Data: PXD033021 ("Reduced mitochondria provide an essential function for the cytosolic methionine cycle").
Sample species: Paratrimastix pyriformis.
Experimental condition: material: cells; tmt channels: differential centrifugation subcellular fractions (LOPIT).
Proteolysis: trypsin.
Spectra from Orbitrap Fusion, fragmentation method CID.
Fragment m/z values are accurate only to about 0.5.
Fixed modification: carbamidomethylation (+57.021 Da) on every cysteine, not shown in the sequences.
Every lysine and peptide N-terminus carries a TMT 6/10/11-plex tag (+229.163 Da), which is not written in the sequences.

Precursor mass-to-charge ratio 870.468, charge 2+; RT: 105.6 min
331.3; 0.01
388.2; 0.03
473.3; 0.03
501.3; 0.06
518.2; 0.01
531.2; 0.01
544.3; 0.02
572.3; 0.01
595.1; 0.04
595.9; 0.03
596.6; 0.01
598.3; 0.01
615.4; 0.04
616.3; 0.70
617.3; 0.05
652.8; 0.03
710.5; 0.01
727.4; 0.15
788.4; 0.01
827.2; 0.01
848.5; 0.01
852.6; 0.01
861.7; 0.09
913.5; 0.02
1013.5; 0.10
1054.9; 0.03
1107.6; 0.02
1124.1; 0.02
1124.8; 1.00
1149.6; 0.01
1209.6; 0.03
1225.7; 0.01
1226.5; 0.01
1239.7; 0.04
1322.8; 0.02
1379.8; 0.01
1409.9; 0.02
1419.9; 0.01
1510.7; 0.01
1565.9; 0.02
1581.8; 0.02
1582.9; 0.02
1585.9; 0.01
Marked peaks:
* 727.4 = y6
* 1124.8 = y10
* 1239.7 = y11 +D
* 1409.9 = y13 +GI
* 388.2 = b2 +TG
* 501.3 = b3 +I
* 616.3 = b4 +D
* 1013.5 = b8
* 1209.6 = b10 +PV
* 1322.8 = b11 +I
* 1565.9 = b13 +GW
* 473.3 = a3
* 861.7 = precursor-H2O++
* 617.3 = b4 iso1
Best candidate: TGIDPNGEPVIGWR, probability 99%
Modified residues: only the fixed ones; Elemental formula: C75[13C]4H123N20[15N]O23; Calculated mass: 1738.9205 Da; Explained intensity: 82%; Protein: CUB domain-containing protein (PAPYR_7370, A0ABQ8UIV4); Location: 659-672; Taxon: Paratrimastix pyriformis; Order not fixed by the main ion series: P5-E8, P9-V10, G12-W13